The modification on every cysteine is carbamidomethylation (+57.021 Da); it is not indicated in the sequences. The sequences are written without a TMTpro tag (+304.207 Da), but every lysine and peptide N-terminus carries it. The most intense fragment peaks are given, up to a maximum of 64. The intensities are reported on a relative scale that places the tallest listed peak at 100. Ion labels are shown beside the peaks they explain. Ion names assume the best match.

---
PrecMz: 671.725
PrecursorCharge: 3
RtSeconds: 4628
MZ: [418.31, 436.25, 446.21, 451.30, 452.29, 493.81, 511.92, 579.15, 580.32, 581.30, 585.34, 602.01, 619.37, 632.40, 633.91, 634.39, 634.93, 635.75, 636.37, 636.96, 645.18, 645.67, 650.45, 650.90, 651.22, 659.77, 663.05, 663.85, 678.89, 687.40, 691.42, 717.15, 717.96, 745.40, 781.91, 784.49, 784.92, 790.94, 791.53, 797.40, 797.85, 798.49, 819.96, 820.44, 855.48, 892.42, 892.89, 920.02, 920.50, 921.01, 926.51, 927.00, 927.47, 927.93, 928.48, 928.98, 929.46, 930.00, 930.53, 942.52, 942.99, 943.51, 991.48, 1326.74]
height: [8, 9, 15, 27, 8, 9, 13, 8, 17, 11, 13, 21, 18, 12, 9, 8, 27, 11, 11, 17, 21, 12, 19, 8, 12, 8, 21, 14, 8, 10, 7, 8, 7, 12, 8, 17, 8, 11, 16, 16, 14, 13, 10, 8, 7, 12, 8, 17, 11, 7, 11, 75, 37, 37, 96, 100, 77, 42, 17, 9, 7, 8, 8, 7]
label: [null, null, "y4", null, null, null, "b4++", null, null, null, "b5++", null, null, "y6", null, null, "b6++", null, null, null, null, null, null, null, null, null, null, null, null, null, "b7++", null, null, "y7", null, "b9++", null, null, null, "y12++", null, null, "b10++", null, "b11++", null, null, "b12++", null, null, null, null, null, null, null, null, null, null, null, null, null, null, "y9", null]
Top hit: DKGLFVLGEAAER - probable
Modified residues: only the fixed ones
Intensity explained: 15%
Backbone bonds with an ion: 9 of 12
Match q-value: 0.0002
Organism: Streptomyces formicae
Observed mass: 2012.153 Da
Order not fixed by the main ion series: K2-L4, G8-E9

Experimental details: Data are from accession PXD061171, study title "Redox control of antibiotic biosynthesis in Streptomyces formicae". The sample was sourced from Streptomyces formicae. The proteins underwent trypsin digestion. Mass spectrometer: Orbitrap Eclipse. Fragmentation method: CID. Fragments were measured at unit resolution, so match them within 0.5 m/z.